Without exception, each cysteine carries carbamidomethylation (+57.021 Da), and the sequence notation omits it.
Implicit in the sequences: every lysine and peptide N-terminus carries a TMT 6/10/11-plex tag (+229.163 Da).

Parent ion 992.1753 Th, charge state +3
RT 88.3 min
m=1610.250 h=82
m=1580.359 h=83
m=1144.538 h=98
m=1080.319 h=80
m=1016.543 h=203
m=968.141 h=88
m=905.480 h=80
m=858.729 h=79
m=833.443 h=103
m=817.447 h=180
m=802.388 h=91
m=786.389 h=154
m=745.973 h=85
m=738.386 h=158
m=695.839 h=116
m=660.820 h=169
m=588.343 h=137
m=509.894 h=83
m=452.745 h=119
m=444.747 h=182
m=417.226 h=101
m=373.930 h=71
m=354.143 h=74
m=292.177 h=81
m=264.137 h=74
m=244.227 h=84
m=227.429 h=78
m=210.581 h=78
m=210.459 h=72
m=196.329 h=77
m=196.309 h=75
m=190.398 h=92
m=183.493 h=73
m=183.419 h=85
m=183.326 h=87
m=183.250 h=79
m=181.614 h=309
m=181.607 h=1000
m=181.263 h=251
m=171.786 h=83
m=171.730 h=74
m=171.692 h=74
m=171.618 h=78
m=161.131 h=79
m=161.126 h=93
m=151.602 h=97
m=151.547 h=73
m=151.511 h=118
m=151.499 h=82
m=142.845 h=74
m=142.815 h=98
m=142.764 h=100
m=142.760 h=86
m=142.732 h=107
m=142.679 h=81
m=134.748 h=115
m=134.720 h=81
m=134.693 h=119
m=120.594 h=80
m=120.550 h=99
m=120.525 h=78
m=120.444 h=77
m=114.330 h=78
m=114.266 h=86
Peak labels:
- 786.39: y7
- 1144.54: y11
- 588.34: b3
- 817.45: b6
- 1016.54: b8
Top hit: NMITGAAQM[+15.9949]DGAILVVAATDGPMPQTR - 0.45; NMITGAAQMDGAILVVAATDGPM[+15.9949]PQTR - 0.15; another sequence or form - 0.40
The site of the modification is ambiguous.
Precursor neutral mass: 2973.504 Da

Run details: Sample species: Escherichia coli. Experimental condition: strain: DH5-alpha; material: cell lysate digest; medium: LB broth. The peptides result from digestion with trypsin. Spectra were recorded on Orbitrap Fusion using HCD fragmentation.